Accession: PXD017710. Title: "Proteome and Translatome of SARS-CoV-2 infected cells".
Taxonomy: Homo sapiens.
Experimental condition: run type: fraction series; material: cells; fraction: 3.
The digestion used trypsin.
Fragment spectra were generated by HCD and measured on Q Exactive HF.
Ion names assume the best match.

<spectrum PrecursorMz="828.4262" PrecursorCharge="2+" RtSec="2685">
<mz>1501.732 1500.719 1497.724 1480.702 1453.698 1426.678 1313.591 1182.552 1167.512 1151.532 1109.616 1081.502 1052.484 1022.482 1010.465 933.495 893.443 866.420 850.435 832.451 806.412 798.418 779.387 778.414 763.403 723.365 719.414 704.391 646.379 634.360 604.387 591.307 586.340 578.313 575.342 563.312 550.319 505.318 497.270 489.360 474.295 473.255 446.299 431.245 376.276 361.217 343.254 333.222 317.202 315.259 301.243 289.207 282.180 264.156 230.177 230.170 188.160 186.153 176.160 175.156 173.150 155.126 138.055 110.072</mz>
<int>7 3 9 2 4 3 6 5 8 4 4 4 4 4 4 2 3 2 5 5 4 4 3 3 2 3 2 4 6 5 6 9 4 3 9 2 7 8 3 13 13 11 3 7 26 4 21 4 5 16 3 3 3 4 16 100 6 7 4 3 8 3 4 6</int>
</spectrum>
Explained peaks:
| m/z | ion |
|---|---|
| 376.28 | y1 |
| 505.32 | y2 |
| 634.36 | y3 |
| 763.40 | y4 |
| 850.44 | y5 |
| 1010.47 | y6 |
| 1081.50 | y7 |
| 1182.55 | y8 |
| 1313.59 | y9 |
| 343.25 | b1 |
| 474.30 | b2 |
| 575.34 | b3 |
| 646.38 | b4 |
| 806.41 | b5 |
| 893.44 | b6 |
| 1022.48 | b7 |
| 1151.53 | b8 |
| 315.26 | a1 |
| 446.30 | a2 |
| 778.41 | a5 |
| 230.17 | tag ion |
Peptide call: [TMT6plex]-IMTAC[Carbamidomethyl]SEEEK[TMT6plex]
Estimated probability: 0.99
Modified residues: a TMT 6/10/11-plex tag on the N-terminus, carbamidomethylation on C5 and a TMT 6/10/11-plex tag on K10; Elemental formula: C63[13C]8H120N14[15N]2O24S2; Calculated monoisotopic mass: 1654.8312 Da; Precursor mass error: +4.0 ppm; Share of listed intensity explained: 53%; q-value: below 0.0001; Taxon: Homo sapiens; Order taken from the database: none
Further peaks fit a co-eluting peptide: [TMT6plex]-SNFSNSADDIK[TMT6plex]/2 at m/z 828.43, with b2 431.25, y2 489.36, b3 578.31, y3 604.39, y4 719.41, b5 779.39, b6 866.42, b8 1052.48, b9 1167.51